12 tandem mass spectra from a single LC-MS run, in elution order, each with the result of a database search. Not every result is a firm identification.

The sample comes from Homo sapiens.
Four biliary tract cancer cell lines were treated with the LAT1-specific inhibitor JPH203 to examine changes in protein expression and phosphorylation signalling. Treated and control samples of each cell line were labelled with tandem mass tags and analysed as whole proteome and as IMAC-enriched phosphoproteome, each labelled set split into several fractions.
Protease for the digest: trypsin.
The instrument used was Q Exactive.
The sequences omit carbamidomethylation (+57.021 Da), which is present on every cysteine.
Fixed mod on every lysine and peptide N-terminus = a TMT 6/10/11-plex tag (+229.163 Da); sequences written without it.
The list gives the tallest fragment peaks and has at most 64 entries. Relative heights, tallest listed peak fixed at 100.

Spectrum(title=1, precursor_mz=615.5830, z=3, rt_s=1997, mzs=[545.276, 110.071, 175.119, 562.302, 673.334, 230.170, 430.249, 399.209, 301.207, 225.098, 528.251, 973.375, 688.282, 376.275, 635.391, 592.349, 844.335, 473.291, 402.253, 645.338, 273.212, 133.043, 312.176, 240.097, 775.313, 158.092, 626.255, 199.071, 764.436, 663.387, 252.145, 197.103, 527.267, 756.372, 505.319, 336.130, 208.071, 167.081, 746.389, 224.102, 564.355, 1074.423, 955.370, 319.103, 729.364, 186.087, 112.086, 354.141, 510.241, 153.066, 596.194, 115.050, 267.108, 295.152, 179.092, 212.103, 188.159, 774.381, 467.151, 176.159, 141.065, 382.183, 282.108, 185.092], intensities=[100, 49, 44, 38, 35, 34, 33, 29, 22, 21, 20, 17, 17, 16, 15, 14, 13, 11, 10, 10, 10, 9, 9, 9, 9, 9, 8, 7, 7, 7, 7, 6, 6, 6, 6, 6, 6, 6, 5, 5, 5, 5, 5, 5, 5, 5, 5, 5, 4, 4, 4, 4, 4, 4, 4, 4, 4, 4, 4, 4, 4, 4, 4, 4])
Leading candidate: AEDQTES[Phospho]SCESHR (95%)
Chemical formula: C65[13C]4H111N21[15N]O33PS | Precursor mass error: +1.4 ppm | Precursor neutral mass: 1843.727 Da | Order not fixed by the main ion series: E6-S7
Peaks accounted for: imm. H = 110.071, imm. R-NH3 = 112.086, imm. C(cam) = 133.043, y1-NH3 = 158.092, y1 = 175.119, int. SH-CO = 197.103, int. SH = 225.098, cleaved tag = 230.170, a1 = 273.212, y2-NH3 = 295.152, b1 = 301.207, y2 = 312.176, y5-NH3(2+) = 336.130, int. ESH = 354.141, y3-NH3 = 382.183, y3 = 399.209, a2 = 402.253, b2 = 430.249, y4-H2O = 510.241, b3-H2O = 527.267, y4 = 528.251, b3 = 545.276, a4 = 645.338, b4 = 673.334, y5 = 688.282, a5 = 746.389, b5-H2O = 756.372, b5 = 774.381, y6 = 775.313, y7-H3PO4 = 844.335, y8-H3PO4 = 973.375, y9-H3PO4 = 1074.423

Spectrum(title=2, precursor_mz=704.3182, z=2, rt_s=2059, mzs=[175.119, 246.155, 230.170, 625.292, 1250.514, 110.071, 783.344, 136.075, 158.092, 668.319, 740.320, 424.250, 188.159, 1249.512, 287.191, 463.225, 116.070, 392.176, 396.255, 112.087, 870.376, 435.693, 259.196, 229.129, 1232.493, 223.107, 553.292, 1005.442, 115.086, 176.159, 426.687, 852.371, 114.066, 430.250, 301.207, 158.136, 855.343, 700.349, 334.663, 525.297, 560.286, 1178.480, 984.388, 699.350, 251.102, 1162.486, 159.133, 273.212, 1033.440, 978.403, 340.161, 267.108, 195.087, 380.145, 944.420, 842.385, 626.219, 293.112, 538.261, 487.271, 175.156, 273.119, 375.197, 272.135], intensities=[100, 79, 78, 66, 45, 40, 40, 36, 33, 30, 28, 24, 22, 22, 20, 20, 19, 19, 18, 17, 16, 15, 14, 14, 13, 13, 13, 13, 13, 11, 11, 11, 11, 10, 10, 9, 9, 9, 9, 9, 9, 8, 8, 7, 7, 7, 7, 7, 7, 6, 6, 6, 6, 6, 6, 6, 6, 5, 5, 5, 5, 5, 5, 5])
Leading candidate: GHEDDSYEAR (99%)
Chemical formula: C55[13C]4H87N16[15N]O23 | Precursor mass error: -3.3 ppm | Precursor neutral mass: 1406.622 Da | Order not fixed by the main ion series: none
Peaks accounted for: imm. H = 110.071, imm. R-NH3 = 112.087, imm. Y = 136.075, y1-NH3 = 158.092, y1 = 175.119, int. SY-CO = 223.107, y2-NH3 = 229.129, cleaved tag = 230.170, y2 = 246.155, int. SY = 251.102, a1 = 259.196, int. HE = 267.108, b1 = 287.191, int. YE = 293.112, y3 = 375.197, int. SYE = 380.145, b5(2+) = 392.176, a2 = 396.255, b2 = 424.250, b6-H2O(2+) = 426.687, b6(2+) = 435.693, a3 = 525.297, y4 = 538.261, b3 = 553.292, y5 = 625.292, b4 = 668.319, y6 = 740.320, b5 = 783.344, a6 = 842.385, b6-H2O = 852.371, y7 = 855.343, b6 = 870.376, y8 = 984.388, a7 = 1005.442, b7 = 1033.440, b8 = 1162.486

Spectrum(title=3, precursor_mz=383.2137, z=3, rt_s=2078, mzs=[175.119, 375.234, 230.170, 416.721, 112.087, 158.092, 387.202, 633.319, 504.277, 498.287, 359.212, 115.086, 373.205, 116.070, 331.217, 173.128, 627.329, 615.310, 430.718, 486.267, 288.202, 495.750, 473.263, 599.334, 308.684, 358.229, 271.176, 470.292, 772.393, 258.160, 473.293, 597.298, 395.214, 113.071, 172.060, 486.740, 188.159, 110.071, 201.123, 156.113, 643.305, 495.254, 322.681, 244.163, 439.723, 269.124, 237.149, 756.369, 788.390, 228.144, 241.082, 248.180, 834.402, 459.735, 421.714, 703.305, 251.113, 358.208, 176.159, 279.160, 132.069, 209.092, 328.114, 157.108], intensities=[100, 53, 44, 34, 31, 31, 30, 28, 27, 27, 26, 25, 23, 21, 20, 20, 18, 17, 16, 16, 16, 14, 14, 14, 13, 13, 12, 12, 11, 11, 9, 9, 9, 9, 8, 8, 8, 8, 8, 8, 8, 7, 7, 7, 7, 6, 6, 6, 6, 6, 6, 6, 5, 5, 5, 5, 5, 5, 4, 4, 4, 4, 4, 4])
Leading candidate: EREESLR (99%)
Chemical formula: C44[13C]4H83N14[15N]O17 | Precursor mass error: -0.3 ppm | Precursor neutral mass: 1146.619 Da | Order not fixed by the main ion series: none
Peaks accounted for: imm. R-NH3 = 112.087, y1-H2O = 157.108, y1-NH3 = 158.092, int. SL-CO = 173.128, y1 = 175.119, int. SL = 201.123, cleaved tag = 230.170, b2(2+) = 258.160, y2-NH3 = 271.176, y2 = 288.202, b3(2+) = 322.681, a1 = 331.217, y3-NH3 = 358.208, b1 = 359.212, y3 = 375.234, b4(2+) = 387.202, y6(2+) = 395.214, b5-H2O(2+) = 421.714, b5(2+) = 430.718, y4-H2O = 486.267, b2-NH3 = 498.287, y4 = 504.277, y5-H2O = 615.310, b3-NH3 = 627.329, y5 = 633.319, b4-NH3 = 756.369, y6-NH3 = 772.393

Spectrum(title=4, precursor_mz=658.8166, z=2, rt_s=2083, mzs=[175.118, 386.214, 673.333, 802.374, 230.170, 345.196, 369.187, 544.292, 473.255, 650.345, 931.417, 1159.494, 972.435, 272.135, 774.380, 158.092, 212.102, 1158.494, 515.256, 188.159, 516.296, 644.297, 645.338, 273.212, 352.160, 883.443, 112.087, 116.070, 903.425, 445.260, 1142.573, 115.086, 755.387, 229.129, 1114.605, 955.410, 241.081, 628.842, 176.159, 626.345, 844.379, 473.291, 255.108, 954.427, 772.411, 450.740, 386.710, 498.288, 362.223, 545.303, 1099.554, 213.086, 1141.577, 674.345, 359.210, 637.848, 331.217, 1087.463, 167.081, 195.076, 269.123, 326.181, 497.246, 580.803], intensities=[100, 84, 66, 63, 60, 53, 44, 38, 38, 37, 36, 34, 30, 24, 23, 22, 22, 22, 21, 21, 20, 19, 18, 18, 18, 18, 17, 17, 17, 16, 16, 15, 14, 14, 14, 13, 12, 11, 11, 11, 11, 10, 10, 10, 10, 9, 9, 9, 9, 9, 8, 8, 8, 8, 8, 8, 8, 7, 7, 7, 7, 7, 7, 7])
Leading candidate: DQAEEEPNR (99%)
Chemical formula: C50[13C]4H86N15[15N]O22 | Precursor mass error: -1.6 ppm | Precursor neutral mass: 1315.619 Da | Order not fixed by the main ion series: P7-N8
Peaks accounted for: imm. R-NH3 = 112.087, y1-NH3 = 158.092, y1 = 175.118, int. PN = 212.102, cleaved tag = 230.170, y2-NH3 = 272.135, b1 = 345.196, y3-NH3 = 369.187, y3 = 386.214, a2 = 445.260, b2 = 473.255, y4-H2O = 497.246, y4 = 515.256, a3 = 516.296, b3 = 544.292, y5 = 644.297, a4 = 645.338, b4 = 673.333, a5 = 774.380, b5 = 802.374, y7 = 844.379, a6 = 903.425, b6 = 931.417, y8-H2O = 954.427, y8-NH3 = 955.410, y8 = 972.435

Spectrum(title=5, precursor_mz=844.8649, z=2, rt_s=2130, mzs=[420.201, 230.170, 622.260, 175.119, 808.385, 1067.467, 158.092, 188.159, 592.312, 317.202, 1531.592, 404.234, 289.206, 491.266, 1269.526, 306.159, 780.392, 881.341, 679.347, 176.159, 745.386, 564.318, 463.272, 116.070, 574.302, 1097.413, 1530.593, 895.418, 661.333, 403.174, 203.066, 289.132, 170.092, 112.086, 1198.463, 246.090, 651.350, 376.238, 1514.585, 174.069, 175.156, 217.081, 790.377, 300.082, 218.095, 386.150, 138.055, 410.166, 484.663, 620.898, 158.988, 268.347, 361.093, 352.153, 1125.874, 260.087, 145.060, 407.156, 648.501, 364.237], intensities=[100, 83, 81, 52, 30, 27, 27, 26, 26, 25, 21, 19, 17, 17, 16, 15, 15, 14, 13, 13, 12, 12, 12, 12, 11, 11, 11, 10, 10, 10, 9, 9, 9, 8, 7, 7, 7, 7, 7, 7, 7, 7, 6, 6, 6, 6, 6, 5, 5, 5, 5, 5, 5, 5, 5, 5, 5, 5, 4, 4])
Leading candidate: SSSTSESGDSDNMR (99%)
Chemical formula: C60[13C]4H106N19[15N]O31S | Precursor mass error: -0.3 ppm | Precursor neutral mass: 1687.715 Da | Order not fixed by the main ion series: G8-D9, S10-D11
Peaks accounted for: imm. R-NH3 = 112.086, int. SG = 145.060, y1-NH3 = 158.092, y1 = 175.119, int. DS = 203.066, int. SE = 217.081, int. NM-CO = 218.095, cleaved tag = 230.170, int. NM = 246.090, int. SGD = 260.087, y2-NH3 = 289.132, a1 = 289.206, y2 = 306.159, b1 = 317.202, a2 = 376.238, y3-NH3 = 403.174, b2 = 404.234, y3 = 420.201, a3 = 463.272, b3 = 491.266, a4 = 564.318, b4-H2O = 574.302, b4 = 592.312, y5 = 622.260, a5 = 651.350, b5-H2O = 661.333, b5 = 679.347, a6 = 780.392, b6-H2O = 790.377, b6 = 808.385, y8 = 881.341, b7 = 895.418, b9 = 1067.467, y10 = 1097.413, y11 = 1198.463, b11 = 1269.526

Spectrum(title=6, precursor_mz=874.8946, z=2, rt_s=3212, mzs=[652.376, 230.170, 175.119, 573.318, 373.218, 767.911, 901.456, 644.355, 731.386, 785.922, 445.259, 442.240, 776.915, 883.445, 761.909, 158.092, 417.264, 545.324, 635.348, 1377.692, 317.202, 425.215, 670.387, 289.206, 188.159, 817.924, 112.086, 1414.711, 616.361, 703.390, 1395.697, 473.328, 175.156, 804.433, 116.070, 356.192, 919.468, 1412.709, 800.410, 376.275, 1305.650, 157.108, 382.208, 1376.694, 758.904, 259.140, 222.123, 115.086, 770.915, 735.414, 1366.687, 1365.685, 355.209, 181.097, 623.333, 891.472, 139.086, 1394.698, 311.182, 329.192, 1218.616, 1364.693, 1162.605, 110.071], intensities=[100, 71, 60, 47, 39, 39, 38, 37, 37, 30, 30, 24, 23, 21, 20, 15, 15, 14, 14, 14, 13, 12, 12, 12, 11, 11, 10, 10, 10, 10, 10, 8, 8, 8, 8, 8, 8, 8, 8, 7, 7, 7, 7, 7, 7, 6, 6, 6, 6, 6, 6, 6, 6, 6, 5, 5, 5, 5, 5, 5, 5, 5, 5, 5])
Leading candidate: SGAQASST[Phospho]PLS[Phospho]PTR (80%); else SGAQASS[Phospho]TPLS[Phospho]PTR (20%)
Same sequence; the site is what is uncertain.
Precursor neutral mass: 1747.775 Da
Peaks accounted for for the first candidate: imm. R-NH3 = 112.086, y1-H2O = 157.108, y1-NH3 = 158.092, y1 = 175.119, cleaved tag = 230.170, y2-NH3 = 259.140, a1 = 289.206, b1 = 317.202, y3-H2O = 355.209, y3-NH3 = 356.192, y3 = 373.218, a3 = 417.264, y4-H3PO4 = 442.240, b3 = 445.259, a4 = 545.324, b4 = 573.318, a5 = 616.361, b5 = 644.355, y6-H3PO4 = 652.376, a6 = 703.390, b6 = 731.386, b7-H2O = 800.410, b8-H3PO4 = 901.456

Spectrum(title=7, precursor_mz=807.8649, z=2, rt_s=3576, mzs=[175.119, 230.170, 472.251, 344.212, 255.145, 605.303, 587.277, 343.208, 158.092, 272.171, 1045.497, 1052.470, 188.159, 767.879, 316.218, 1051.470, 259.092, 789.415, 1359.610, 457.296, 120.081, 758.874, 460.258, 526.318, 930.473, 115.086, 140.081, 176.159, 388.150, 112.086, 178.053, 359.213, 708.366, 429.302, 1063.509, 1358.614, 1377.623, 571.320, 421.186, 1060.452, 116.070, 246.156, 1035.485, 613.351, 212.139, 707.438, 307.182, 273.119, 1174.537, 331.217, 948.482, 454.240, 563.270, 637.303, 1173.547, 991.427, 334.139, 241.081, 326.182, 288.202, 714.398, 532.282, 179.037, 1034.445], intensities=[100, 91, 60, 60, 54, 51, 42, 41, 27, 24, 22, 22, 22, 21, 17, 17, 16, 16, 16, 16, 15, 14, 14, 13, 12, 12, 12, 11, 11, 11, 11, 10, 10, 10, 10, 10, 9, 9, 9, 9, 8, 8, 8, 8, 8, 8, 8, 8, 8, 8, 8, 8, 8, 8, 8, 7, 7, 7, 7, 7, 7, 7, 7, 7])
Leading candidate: NLS[Phospho]STTDDEAPR (95%)
Chemical formula: C59[13C]4H105N17[15N]O29P | Precursor mass error: +1.0 ppm | Precursor neutral mass: 1613.715 Da | Order not fixed by the main ion series: S4-D7
Peaks accounted for: imm. R-NH3 = 112.086, y1-NH3 = 158.092, y1 = 175.119, cleaved tag = 230.170, y2-NH3 = 255.145, y2 = 272.171, a1 = 316.218, y3-NH3 = 326.182, y3 = 343.208, b1 = 344.212, a2 = 429.302, y4-H2O = 454.240, b2 = 457.296, y4 = 472.251, b3-H3PO4 = 526.318, y5 = 587.277, b4-H3PO4 = 613.351, b5-H3PO4 = 714.398, precursor-H3PO4(2+) = 758.874, b7-H3PO4 = 930.473, y9 = 991.427, b8-H3PO4 = 1045.497, y10-H3PO4 = 1060.452, b9-H3PO4 = 1174.537

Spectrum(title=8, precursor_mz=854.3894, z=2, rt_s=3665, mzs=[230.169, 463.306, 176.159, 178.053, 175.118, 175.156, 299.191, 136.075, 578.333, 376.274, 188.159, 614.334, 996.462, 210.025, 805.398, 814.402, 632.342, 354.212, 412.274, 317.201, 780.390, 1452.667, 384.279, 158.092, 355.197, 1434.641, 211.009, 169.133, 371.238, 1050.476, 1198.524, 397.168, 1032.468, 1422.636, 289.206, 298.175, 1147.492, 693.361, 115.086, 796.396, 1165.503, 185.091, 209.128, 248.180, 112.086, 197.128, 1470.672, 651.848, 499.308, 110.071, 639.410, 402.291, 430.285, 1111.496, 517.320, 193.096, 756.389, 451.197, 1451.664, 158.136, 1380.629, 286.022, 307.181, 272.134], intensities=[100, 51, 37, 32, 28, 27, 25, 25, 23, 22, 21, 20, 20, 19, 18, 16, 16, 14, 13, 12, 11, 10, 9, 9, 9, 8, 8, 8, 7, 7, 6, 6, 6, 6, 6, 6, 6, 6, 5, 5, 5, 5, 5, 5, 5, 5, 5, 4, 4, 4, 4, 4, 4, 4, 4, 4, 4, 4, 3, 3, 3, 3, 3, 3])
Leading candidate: S[Phospho]LSDSESDDSK (85%); else SLS[Phospho]DSESDDSK (15%)
Same sequence; the site is what is uncertain.
Chemical formula: C60[13C]8H113N14[15N]2O32P | Precursor mass error: -0.6 ppm | Precursor neutral mass: 1706.764 Da | Order not fixed by the main ion series: S5-E6
Peaks accounted for for the first candidate: cleaved tag = 230.169, y1 = 376.274, b1 = 397.168, b2-H3PO4 = 412.274, y2 = 463.306, b3-H3PO4 = 499.308, y3 = 578.333, b4-H3PO4 = 614.334, y4 = 693.361, y5 = 780.390, precursor-H3PO4(2+) = 805.398, y7 = 996.462, b8-H3PO4 = 1032.468, y8 = 1111.496, b9-H3PO4 = 1147.492, y9 = 1198.524

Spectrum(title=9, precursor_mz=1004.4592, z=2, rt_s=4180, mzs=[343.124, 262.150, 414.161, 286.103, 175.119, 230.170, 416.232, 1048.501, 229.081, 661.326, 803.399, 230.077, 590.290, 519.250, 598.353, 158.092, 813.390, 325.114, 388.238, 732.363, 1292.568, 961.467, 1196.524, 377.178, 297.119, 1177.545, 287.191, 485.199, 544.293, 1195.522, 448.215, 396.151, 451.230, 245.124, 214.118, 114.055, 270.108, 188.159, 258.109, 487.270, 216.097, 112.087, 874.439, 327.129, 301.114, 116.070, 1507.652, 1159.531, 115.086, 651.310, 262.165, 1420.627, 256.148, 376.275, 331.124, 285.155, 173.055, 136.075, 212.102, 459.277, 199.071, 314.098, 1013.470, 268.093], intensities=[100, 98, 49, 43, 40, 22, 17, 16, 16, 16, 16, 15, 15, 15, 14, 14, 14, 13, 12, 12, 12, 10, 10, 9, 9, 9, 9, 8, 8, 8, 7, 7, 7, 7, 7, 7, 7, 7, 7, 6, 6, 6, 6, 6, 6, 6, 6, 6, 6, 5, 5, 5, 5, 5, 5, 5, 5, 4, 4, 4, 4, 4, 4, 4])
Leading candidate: GEAGPGDAESQEAEFER (99%)
Chemical formula: C80[13C]4H127N22[15N]O34 | Precursor mass error: +0.9 ppm | Precursor neutral mass: 2006.904 Da | Order not fixed by the main ion series: P5-D7, A8-E9, S10-E12, A13-E14, F15-E16
Peaks accounted for: imm. R-NH3 = 112.087, y1-NH3 = 158.092, y1 = 175.119, cleaved tag = 230.170, b1 = 287.191, a2 = 388.238, b2 = 416.232, y3 = 451.230, a3 = 459.277, b3 = 487.270, b4 = 544.293, y5 = 651.310, b7 = 813.390, b9 = 1013.470, y10 = 1195.522, y10+i = 1196.524

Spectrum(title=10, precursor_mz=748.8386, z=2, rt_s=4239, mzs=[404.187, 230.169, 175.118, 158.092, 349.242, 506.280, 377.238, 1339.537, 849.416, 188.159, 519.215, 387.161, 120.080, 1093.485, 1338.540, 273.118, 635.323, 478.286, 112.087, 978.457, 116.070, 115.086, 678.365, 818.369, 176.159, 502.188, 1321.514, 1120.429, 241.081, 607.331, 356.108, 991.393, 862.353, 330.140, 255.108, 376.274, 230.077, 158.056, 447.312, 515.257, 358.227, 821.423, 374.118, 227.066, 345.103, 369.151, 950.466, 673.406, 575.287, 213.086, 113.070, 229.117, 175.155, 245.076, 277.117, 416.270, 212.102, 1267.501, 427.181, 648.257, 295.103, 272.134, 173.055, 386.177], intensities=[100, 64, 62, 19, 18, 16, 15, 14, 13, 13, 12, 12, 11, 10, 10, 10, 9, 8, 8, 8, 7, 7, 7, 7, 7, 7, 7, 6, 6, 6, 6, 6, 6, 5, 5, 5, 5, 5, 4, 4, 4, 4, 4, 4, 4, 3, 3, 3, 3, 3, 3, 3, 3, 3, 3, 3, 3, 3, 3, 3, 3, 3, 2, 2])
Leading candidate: FEEDVEDGGDR (99%)
Chemical formula: C59[13C]4H94N15[15N]O26 | Precursor mass error: -0.2 ppm | Precursor neutral mass: 1495.663 Da | Order not fixed by the main ion series: D4-V5, G8-D10
Peaks accounted for: imm. R-NH3 = 112.087, imm. F = 120.080, y1-NH3 = 158.092, int. DG = 173.055, y1 = 175.118, int. ED-H2O = 227.066, int. VE = 229.117, int. DGG = 230.077, cleaved tag = 230.169, int. ED = 245.076, y2-H2O = 272.134, y2-NH3 = 273.118, y3-NH3 = 330.140, int. DGGD = 345.103, a1 = 349.242, int. EED-H2O = 356.108, int. EED = 374.118, b1 = 377.238, y4-H2O = 386.177, y4-NH3 = 387.161, y4 = 404.187, a2 = 478.286, y5-NH3 = 502.188, b2 = 506.280, y5 = 519.215, a3 = 607.331, b3 = 635.323, y6 = 648.257, a5 = 821.423, b5 = 849.416, y8 = 862.353, a6 = 950.466, b6 = 978.457, y9 = 991.393, b7 = 1093.485, y10 = 1120.429

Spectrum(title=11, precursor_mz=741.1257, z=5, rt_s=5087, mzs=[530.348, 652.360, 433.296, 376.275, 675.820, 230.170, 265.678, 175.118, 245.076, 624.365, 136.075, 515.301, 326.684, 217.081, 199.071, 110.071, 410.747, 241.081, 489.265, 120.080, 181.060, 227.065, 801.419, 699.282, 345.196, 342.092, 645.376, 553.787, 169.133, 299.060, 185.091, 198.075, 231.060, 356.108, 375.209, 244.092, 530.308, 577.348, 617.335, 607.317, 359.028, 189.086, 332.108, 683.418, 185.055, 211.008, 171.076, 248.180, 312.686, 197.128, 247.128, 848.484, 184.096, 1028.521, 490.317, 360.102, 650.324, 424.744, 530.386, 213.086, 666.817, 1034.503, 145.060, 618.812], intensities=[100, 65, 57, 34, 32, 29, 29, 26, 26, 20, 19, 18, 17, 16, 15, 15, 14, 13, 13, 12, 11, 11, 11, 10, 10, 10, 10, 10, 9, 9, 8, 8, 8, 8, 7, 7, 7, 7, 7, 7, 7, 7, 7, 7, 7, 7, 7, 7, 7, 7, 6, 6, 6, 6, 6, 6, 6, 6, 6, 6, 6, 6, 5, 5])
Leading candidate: DLGHPVEEEDELESGDQEDEDDESEDPGK (90%)
Chemical formula: C145[13C]8H231N35[15N]2O69 | Precursor mass error: +0.2 ppm | Precursor neutral mass: 3700.592 Da | Order not fixed by the main ion series: L2-G3, E9-D10, E11-E25
Peaks accounted for: imm. H = 110.071, int. SG = 145.060, int. PV-CO = 169.133, int. DP-CO = 185.091, int. ES-CO = 189.086, int. PV = 197.128, int. ES-H2O = 199.071, int. DP = 213.086, int. ES = 217.081, int. ED-H2O = 227.065, cleaved tag = 230.170, int. DD = 231.060, int. DQ = 244.092, int. ED = 245.076, y3(2+) = 265.678, b4(2+) = 326.684, int. DES = 332.108, int. DED-H2O = 342.092, b1 = 345.196, int. DED = 360.102, b5(2+) = 375.209, y1 = 376.275, b6(2+) = 424.744, y2 = 433.296, b7(2+) = 489.265, b3 = 515.301, y3 = 530.348, b8(2+) = 553.787, a4 = 624.365, y4 = 645.376, b4 = 652.360, b10-H2O(2+) = 666.817, b10(2+) = 675.820, int. PVEEED = 699.282, b6 = 848.484

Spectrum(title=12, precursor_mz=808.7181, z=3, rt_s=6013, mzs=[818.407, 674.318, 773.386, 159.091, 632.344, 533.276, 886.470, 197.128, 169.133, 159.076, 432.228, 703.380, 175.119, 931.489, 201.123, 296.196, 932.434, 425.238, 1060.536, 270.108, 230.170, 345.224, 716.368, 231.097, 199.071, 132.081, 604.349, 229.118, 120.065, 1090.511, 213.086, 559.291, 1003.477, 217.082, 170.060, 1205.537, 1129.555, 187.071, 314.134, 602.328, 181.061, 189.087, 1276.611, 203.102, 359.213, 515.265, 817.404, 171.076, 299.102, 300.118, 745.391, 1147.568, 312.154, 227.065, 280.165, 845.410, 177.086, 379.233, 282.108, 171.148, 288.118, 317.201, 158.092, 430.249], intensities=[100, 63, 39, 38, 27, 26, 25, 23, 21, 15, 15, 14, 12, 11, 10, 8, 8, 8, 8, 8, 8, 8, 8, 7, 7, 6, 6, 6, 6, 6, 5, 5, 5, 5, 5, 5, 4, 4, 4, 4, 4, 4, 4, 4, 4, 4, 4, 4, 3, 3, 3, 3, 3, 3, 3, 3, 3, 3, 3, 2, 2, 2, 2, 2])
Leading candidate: SDTVADIESEPVVESTETEGT (99%)
Chemical formula: C97[13C]4H163N22[15N]O45 | Precursor mass error: +1.9 ppm | Precursor neutral mass: 2423.132 Da | Order not fixed by the main ion series: P11-E19
Peaks accounted for: y1 = 120.065, y2-H2O = 159.076, y2 = 177.086, cleaved tag = 230.170, y3-H2O = 288.118, int. PVV = 296.196, int. SEP = 314.134, b1 = 317.201, int. EPVV = 425.238, b2 = 432.228, b3-H2O = 515.265, b3 = 533.276, a4 = 604.349, b4 = 632.344, b5 = 703.380, b6 = 818.407, b7 = 931.489, b8 = 1060.536, b9-H2O = 1129.555, b9 = 1147.568, b10 = 1276.611